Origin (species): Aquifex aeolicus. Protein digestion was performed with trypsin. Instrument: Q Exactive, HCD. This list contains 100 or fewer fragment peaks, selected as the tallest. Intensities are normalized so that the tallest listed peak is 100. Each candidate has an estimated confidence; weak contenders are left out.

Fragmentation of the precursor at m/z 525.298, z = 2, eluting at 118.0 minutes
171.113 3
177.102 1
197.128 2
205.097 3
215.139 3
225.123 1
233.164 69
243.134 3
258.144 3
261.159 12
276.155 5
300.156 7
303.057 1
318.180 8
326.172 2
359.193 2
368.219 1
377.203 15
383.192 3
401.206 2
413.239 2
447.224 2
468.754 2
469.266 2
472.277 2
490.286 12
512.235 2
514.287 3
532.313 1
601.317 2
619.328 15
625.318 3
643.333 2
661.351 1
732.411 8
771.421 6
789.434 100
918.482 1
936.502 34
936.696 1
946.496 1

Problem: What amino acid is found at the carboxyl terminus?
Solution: Lysine, symbol K.

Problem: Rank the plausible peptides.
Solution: LFGLELTEK
ID confidence: confident, 99%

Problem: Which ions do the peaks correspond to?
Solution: {"171.113": "int(GL)", "177.102": "int(FG-28)", "197.128": "int(LT-18)", "205.097": "int(FG)", "215.139": "int(LT)", "225.123": "int(LE-18)", "233.164": "a_2", "243.134": "int(LE)", "258.144": "y_2-18", "261.159": "b_2", "276.155": "y_2", "300.156": "int(GLE)", "318.180": "b_3", "359.193": "y_3-18", "377.203": "y_3", "413.239": "int(GLEL)", "447.224": "int(FGLE)", "468.754": "y_8^2", "472.277": "y_4-18", "490.286": "y_4", "601.317": "y_5-18", "619.328": "y_5", "732.411": "y_6", "771.421": "y_7-18", "789.434": "y_7", "918.482": "y_8-18", "936.502": "y_8"}

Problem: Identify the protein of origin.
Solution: Aminomethyltransferase (gcvT, O67441), residues 266 to 274.

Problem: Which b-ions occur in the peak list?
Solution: b2 and b3.